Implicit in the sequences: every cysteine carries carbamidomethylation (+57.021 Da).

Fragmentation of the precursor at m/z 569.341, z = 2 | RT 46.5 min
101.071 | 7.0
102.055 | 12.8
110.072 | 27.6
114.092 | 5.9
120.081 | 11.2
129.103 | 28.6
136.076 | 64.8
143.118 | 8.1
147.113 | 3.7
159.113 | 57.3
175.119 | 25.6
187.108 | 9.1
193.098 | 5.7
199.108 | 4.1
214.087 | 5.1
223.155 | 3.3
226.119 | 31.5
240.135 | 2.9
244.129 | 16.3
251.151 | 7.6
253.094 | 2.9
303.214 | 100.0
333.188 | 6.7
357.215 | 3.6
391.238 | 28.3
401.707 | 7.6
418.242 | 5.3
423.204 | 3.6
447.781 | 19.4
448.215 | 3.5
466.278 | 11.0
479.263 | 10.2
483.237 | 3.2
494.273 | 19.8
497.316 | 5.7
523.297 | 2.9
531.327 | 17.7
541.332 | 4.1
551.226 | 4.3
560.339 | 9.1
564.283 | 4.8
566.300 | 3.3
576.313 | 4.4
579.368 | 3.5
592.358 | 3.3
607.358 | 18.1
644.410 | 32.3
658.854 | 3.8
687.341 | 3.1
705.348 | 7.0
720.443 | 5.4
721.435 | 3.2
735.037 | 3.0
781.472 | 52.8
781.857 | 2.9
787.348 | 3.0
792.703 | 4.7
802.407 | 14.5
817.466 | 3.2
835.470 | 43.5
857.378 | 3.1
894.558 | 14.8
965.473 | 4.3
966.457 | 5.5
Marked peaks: 175.119 = y1 | 303.214 = y2 | 418.242 = y3 | 531.327 = y4 | 644.410 = y5 | 781.472 = y6 | 391.238 = y6^2 | 894.558 = y7 | 447.781 = y7^2 | 497.316 = y8^2 | 244.129 = b3 | 357.215 = b4 | 494.273 = b5 | 607.358 = b6 | 720.443 = b7 | 835.470 = b8 | 226.119 = b3-18 | 817.466 = b8-18 | 466.278 = a5 | 560.339 = parent-18^2 | 159.113 = SV-28 internal | 187.108 = SV internal | 223.155 = LH-28 internal | 251.151 = LH internal | 479.263 = HILD internal | 110.072 = imm(H)
Ranking:
* GSVLHILDKR, near certain
Molecular formula: C50H88N16O14
Calculated monoisotopic mass: 1136.6666 Da
Explained intensity: 68%
Bonds covered: 8 of 9
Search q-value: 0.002
Residues whose order the peaks leave open: G1-S2

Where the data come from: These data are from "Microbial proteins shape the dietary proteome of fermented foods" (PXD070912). Sample details: material: tempeh; extract: SDS lysate, S-Trap tryptic peptides. Protein digestion was performed with trypsin. MS2 spectra: HCD, acquired on Orbitrap Exploris 480.